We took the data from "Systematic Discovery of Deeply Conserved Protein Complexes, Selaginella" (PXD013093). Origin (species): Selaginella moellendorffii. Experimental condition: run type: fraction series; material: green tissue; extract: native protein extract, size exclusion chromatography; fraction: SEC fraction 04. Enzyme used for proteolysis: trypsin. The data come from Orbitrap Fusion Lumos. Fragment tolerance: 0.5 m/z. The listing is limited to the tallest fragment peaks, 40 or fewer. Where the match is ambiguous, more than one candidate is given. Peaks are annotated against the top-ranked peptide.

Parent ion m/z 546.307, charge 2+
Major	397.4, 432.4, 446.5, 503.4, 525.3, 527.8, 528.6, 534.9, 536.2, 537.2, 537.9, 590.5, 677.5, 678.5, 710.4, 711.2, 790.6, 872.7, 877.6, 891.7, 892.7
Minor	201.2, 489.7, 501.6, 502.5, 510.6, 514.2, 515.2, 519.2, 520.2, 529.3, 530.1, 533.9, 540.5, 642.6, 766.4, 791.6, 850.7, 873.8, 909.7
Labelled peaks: 201.2 [b2], 397.4 [b4-H2O], 432.4 [y4], 446.5 [y9^2], 502.5 [b5], 503.4 [y5], 537.2 [precursor-H2O^2], 590.5 [y6], 642.6 [b7-H2O], 677.5 [y7], 678.5 [y7 isotope], 790.6 [y8], 791.6 [y8 isotope], 891.7 [y9], 892.7 [y9 isotope]
Candidates, best first: {"TVTISSAGVTR": "99%"}
Theoretical neutral mass: 1090.5982 Da
Share of listed intensity explained: 52%
Backbone bonds with an ion: 6 of 10
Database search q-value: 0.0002